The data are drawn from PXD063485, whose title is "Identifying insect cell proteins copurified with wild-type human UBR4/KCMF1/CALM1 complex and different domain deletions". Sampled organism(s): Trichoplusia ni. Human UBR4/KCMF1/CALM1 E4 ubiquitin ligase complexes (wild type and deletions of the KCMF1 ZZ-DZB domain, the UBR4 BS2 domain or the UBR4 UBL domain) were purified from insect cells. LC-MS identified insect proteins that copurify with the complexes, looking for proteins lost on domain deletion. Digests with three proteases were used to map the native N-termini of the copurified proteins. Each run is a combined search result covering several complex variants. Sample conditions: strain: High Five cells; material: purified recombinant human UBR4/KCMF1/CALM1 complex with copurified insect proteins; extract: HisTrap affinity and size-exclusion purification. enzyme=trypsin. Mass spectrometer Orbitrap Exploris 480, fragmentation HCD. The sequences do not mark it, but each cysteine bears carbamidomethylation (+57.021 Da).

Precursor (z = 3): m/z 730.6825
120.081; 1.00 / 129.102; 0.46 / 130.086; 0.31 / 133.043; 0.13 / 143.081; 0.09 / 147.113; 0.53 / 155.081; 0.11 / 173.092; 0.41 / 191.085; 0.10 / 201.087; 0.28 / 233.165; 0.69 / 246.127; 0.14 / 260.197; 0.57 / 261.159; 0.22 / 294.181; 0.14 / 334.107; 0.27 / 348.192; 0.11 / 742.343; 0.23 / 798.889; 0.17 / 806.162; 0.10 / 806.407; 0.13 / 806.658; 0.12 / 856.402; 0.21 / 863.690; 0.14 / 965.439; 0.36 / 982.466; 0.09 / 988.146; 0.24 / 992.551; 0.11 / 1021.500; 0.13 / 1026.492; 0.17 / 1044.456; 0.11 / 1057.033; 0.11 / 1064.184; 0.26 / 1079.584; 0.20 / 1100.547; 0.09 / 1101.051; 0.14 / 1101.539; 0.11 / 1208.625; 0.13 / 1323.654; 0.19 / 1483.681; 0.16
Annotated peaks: 120.081 [F immonium] | 129.102 [y1-H2O] | 130.086 [y1-NH3] | 133.043 [C(cam) immonium] | 147.113 [y1] | 155.081 [internal AT-H2O] | 173.092 [internal AT] | 233.165 [a2] | 261.159 [b2] | 294.181 [y2] | 334.107 [internal SMD] | 348.192 [b3] | 742.343 [y13^2+] | 798.889 [y14^2+] | 856.402 [y15^2+] | 965.439 [y17^2+] | 992.551 [y9] | 1079.584 [y10] | 1208.625 [y11] | 1323.654 [y12] | 1483.681 [y13]
Putative peptide: LFSMDLCDESGEIRATAFK, 90%
Molecular formula: C94H148N24O32S2
Calculated monoisotopic mass: 2189.0133 Da
Precursor mass error: +5.6 ppm
Bond coverage: 11 of 18
Source protein: Replication protein A subunit (LOC113498438, A0A7E5W1Q7)
Protein's organism: Trichoplusia ni
Observed mass: 2189.026 Da